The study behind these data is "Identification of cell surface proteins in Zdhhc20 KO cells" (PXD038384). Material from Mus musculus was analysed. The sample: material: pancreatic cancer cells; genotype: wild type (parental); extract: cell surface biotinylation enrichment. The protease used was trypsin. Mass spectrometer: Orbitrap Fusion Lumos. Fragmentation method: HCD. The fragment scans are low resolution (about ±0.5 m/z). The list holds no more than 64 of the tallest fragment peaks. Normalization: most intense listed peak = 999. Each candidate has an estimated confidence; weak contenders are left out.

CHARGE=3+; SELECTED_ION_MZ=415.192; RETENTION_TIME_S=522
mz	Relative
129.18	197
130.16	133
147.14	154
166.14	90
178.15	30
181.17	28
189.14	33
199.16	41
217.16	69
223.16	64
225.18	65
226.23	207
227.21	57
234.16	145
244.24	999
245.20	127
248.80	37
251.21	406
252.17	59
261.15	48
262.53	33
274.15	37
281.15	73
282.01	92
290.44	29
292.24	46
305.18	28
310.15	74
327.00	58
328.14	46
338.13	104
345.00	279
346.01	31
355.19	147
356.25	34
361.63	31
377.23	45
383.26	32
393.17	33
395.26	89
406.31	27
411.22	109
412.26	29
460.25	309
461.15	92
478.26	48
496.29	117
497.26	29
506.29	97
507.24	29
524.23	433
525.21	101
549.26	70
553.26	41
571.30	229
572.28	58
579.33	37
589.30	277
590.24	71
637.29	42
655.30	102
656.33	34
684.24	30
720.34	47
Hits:
1. LHSGEMESEPK: firm
Matched intensity: 65%
Neutral mass: 1242.554 Da
Assignments:
m/z 244.24: y(2)
m/z 524.23: b(5)
m/z 251.21: b(2)
m/z 460.25: y(4)
m/z 589.30: y(5)
m/z 571.30: y(5)-H2O
m/z 226.23: y(2)-H2O
m/z 129.18: y(1)-H2O
m/z 147.14: y(1)
m/z 355.19: y(3)-H2O
m/z 338.13: b(3)
m/z 655.30: b(6)
m/z 525.21: b(5) M+1
m/z 506.29: b(5)-H2O
m/z 461.15: y(4) M+1
m/z 395.26: b(4)
m/z 310.15: a(3)
m/z 590.24: y(5) M+1
m/z 549.26: b(10)²⁺
m/z 223.16: a(2)
m/z 720.34: y(6)
m/z 377.23: b(4)-H2O
m/z 637.29: b(6)-H2O
m/z 656.33: b(6) M+1
m/z 507.24: b(5)-H2O M+1